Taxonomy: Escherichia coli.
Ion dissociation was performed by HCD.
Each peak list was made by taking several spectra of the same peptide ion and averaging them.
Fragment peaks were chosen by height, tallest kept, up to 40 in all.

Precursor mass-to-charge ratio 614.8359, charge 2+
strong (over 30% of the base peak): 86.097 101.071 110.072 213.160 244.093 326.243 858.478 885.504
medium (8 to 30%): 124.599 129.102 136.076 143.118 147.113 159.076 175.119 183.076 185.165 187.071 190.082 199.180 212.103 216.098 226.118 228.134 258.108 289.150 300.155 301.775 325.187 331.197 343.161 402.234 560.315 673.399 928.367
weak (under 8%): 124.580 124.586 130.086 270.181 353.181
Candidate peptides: {"EAGIGQIGAGTVR": "probable, 90%"}
Bonds covered: 5 of 12; Protein match: Oxamate carbamoyltransferase subunit AllG (allG, P77129); Protein's organism: Escherichia coli; Residues the ladder does not order: E1-G3, G5-Q6, G8-V12
Ion assignments: 86.097 (imm. L/I), 101.071 (imm. Q), 175.119 (y(1)), 183.076 (b(2)-H2O), 228.134 (int GIG), 258.108 (b(3)), 353.181 (b(4)-H2O), 560.315 (y(6)), 673.399 (y(7)), 858.478 (y(9))